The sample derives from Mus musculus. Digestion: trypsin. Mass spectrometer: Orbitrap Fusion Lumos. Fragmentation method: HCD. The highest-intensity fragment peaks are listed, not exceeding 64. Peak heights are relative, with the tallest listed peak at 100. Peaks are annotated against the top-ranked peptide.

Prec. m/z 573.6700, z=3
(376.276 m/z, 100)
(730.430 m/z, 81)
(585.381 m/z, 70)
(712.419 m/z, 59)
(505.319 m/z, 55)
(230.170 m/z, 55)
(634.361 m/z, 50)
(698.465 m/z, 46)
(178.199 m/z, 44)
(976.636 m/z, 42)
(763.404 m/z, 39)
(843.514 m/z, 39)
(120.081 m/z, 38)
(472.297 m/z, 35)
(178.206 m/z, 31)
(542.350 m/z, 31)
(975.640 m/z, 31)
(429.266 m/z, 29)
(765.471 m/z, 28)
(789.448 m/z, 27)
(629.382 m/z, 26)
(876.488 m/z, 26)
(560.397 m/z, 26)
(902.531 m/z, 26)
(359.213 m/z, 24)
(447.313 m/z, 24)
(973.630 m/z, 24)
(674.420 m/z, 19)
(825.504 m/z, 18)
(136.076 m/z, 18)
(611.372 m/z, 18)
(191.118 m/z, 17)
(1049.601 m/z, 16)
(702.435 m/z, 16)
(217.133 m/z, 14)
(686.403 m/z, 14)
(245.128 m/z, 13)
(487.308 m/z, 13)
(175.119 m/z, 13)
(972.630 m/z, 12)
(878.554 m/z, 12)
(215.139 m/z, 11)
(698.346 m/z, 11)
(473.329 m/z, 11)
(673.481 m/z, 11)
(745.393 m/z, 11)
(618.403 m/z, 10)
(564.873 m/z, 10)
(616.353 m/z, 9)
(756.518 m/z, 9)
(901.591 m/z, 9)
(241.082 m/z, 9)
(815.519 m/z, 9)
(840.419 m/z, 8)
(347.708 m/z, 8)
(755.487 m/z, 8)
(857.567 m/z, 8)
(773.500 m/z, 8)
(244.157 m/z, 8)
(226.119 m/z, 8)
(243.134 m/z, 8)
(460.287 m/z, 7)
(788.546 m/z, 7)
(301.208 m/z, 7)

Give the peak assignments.
376.276 -> y1 +K[TMT6plex], 505.319 -> y2 +E, 634.361 -> y3 +E, 763.404 -> y4 +E, 876.488 -> y5 +L, 301.208 -> b1 +[TMT6plex]-A, 429.266 -> b2 +Q, 542.350 -> b3 +L, 629.382 -> b4 +S, 730.430 -> b5 +T, 843.514 -> b6 +I, 487.308 -> y2-18, 244.157 -> y2-18^2, 616.353 -> y3-18, 745.393 -> y4-18, 611.372 -> b4-18, 712.419 -> b5-18, 825.504 -> b6-18, 702.435 -> a5, 815.519 -> a6, 215.139 -> int(TI), 243.134 -> int(LE), 230.170 -> tag ion

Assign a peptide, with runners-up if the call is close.
[TMT6plex]-AQLSTILEEEK[TMT6plex]
ID confidence: high